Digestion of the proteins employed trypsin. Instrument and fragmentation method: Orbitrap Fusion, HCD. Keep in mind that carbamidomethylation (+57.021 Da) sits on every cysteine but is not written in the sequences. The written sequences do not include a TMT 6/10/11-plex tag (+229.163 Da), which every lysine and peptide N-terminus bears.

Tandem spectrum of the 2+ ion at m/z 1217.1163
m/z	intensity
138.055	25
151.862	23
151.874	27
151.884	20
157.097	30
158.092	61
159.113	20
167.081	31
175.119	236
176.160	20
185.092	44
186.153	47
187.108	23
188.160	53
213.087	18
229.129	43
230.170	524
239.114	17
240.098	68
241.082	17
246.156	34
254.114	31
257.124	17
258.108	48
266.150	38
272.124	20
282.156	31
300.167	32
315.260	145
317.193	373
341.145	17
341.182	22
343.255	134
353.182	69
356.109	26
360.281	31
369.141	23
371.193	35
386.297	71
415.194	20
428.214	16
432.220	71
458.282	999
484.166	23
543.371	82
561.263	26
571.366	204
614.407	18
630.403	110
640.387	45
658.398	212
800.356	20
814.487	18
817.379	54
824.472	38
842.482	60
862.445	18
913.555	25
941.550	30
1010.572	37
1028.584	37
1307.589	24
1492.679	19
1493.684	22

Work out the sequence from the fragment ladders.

For precursor m/z 1217.1163 and charge 2+: neutral mass 2432.218 Da.

y ions read from the C-terminal end; the starting point is water plus a proton (19.018):
y1 175.119: +156.101 = R
y2 246.156: +71.037 = A
y3 317.193: +71.037 = A
y4 432.220: +115.027 = D
y5 561.263: +129.043 = E
y7 817.379: +256.116 = a gap consistent with Q + Q
y? 1492.679: +675.300 = a gap that this step does not resolve
From the last y ion up to MH+: 940.55 = a gap that this step does not resolve

b ladder, starting at 1.007 for a proton, read from the N-terminus:
b1 343.255: +342.248 = L/I with the terminal +229.16
b2 458.282: +115.027 = D
b3 571.366: +113.084 = L/I
b4 658.398: +87.032 = S
b6 842.482: +184.084 = possibly P + S (order not shown)
b7 941.550: +99.068 = V
b8 1028.584: +87.034 = S

The complement of y 817.379 lies 588.27 from b 1028.584: a gap that this step does not resolve

These singly charged ions give only part of the sequence: LDLS[gap 184.084]VS[gap 588.27][gap 256.116]EDAAR. Read L as L or I.

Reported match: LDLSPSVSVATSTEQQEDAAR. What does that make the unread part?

184.084: PS, 184.085 by calculation
588.27: VATSTE, 588.276 by calculation
256.116: QQ, 256.117 by calculation
Peptide mass: 2432.223 Da (calculated).

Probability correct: 99%
Ion assignments: y1 = 175.12; y2 = 246.16; y3 = 317.19; y4 = 432.22; y5 = 561.26; y7 = 817.38; y14 = 1492.68; b1 = 343.26; b2 = 458.28; b3 = 571.37; b4 = 658.40; b6 = 842.48; b7 = 941.55; b8 = 1028.58; y1-NH3 = 158.09; y2-NH3 = 229.13; y3-NH3 = 300.17; y4-NH3 = 415.19; y7-NH3 = 800.36; b4-H2O = 640.39; b6-H2O = 824.47; b8-H2O = 1010.57; a1 = 315.26; a3 = 543.37; a4 = 630.40; a6 = 814.49; a7 = 913.56; int SP-CO = 157.10; int SV-CO = 159.11; int SP-H2O = 167.08; int SP = 185.09; int SV = 187.11; int EQ-H2O = 240.10; int SPS-H2O = 254.11; int QQ = 257.12; int EQ = 258.11; int SPS = 272.12; int SPSV = 371.19; tag ion = 230.17; y14 isotope = 1493.68